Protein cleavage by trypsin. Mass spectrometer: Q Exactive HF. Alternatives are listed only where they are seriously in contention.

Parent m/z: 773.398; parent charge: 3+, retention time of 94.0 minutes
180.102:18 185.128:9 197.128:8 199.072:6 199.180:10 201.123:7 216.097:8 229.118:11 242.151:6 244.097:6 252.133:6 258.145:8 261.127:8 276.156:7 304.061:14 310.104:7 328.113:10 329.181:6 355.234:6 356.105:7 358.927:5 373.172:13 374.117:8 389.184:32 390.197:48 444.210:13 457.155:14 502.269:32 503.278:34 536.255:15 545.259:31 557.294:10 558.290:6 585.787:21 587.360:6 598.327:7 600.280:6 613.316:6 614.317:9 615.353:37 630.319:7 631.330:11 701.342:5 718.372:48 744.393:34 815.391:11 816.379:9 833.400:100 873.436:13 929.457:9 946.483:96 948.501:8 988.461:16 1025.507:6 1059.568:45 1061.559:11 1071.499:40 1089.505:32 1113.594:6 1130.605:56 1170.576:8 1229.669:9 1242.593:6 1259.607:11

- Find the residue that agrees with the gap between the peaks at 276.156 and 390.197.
  The gap comes to 114.041. The residue that fits is asparagine (N), residue mass 114.043.

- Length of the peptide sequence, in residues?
  Peptide length = 20 residues.

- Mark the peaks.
  276.156 -> y2 | 390.197 -> y3 | 503.278 -> y4 | 631.330 -> y5 | 718.372 -> y6 | 833.400 -> y7 | 946.483 -> y8 | 1059.568 -> y9 | 1130.605 -> y10 | 1229.669 -> y11 | 261.127 -> b2 | 389.184 -> b3 | 502.269 -> b4 | 615.353 -> b5 | 744.393 -> b6 | 873.436 -> b7 | 988.461 -> b8 | 1089.505 -> b9 | 1259.607 -> b11 | 258.145 -> y2-H2O | 373.172 -> y3-NH3 | 614.317 -> y5-NH3 | 701.342 -> y6-NH3 | 815.391 -> y7-H2O | 816.379 -> y7-NH3 | 929.457 -> y8-NH3 | 1113.594 -> y10-NH3 | 557.294 -> y10-NH3 2+ | 197.128 -> b2-CH4SO | 598.327 -> b5-NH3 | 1025.507 -> b9-CH4SO | 1071.499 -> b9-H2O | 1170.576 -> b10-H2O | 1242.593 -> b11-NH3 | 587.360 -> a5 | 185.128 -> AI internal | 201.123 -> TV internal | 216.097 -> SQ internal | 229.118 -> LD internal | 242.151 -> QL internal | 329.181 -> SQL internal | 355.234 -> QLL internal | 356.105 -> EED-H2O internal | 374.117 -> EED internal | 444.210 -> LDSQ internal

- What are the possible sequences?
  LM[Oxidation]QLLEEDTVAILDSQLNEK (confidence 99%)

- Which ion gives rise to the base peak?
  The signal at m/z 833.400 is annotated y7: the last 7 residues (DSQLNEK), charge 1+.

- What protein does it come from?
  Nucleoside-triphosphatase 1 (NTP3, Q27893), residues 152 to 171.